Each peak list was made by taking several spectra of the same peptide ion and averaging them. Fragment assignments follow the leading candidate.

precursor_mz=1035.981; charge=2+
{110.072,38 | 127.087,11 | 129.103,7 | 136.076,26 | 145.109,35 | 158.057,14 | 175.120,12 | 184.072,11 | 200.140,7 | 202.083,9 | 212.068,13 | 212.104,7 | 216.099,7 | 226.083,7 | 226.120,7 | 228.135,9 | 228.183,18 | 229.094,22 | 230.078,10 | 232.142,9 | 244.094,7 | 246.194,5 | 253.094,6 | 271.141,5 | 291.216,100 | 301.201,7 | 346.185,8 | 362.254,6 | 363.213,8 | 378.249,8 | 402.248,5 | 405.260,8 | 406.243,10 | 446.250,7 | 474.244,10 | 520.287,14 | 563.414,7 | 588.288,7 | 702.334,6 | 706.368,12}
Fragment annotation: 291.22 y(1), 406.24 y(2), 520.29 y(3), 706.37 y(4), 232.14 b(1), 346.19 b(2), 474.24 b(3), 588.29 b(4), 702.33 b(5), 446.25 a(3), 145.11 tag ion
Proposed peptide: (+144.10)-SNQNNENFC(+57.02)LWNDK(+144.10) (confidence 0.99)
Elemental formula: C82[13C]6H131N25[15N]2O29S
Residues the ladder does not order: E6-L10

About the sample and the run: Material from Plasmodium falciparum was analysed. Frag. method: HCD.